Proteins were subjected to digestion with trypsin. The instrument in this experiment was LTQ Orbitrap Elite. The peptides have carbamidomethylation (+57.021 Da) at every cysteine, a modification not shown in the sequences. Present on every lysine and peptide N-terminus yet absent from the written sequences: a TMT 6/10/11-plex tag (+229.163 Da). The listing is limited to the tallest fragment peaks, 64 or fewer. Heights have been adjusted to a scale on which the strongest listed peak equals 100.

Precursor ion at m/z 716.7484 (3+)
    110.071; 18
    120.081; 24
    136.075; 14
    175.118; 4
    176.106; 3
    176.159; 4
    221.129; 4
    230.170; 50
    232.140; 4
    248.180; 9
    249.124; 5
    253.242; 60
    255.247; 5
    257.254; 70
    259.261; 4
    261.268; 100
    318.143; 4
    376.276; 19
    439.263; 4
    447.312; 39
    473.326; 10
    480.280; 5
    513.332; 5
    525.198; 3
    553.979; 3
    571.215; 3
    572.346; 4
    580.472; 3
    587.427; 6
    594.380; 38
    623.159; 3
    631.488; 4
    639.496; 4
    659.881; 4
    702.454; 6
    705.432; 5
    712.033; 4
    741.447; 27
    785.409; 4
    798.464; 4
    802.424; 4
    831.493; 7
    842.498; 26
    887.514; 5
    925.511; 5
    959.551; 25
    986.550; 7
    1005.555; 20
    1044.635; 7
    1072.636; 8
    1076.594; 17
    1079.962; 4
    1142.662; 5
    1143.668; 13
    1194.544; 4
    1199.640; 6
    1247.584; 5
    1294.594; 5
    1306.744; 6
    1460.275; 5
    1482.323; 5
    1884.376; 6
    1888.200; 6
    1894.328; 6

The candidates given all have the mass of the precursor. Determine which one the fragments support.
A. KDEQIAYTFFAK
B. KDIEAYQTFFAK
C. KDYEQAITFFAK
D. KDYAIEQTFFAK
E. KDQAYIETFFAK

The peptide is KDEQIAYTFFAK (A). Matches among the b and y ions: 16 for A, 8 for B, 8 for C, 8 for D and 8 for E.

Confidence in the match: 0.99
Identified fragments: 120.08 F immonium; 136.08 Y immonium; 230.17 cleaved tag; 376.28 y1; 447.31 y2; 480.28 b4(2+); 572.35 b6(2+); 587.43 b1; 594.38 y3; 702.45 b2; 741.45 y4; 831.49 b3; 842.50 y5; 959.55 b4; 1005.56 y6; 1044.64 a5; 1072.64 b5; 1076.59 y7; 1143.67 b6; 1306.74 b7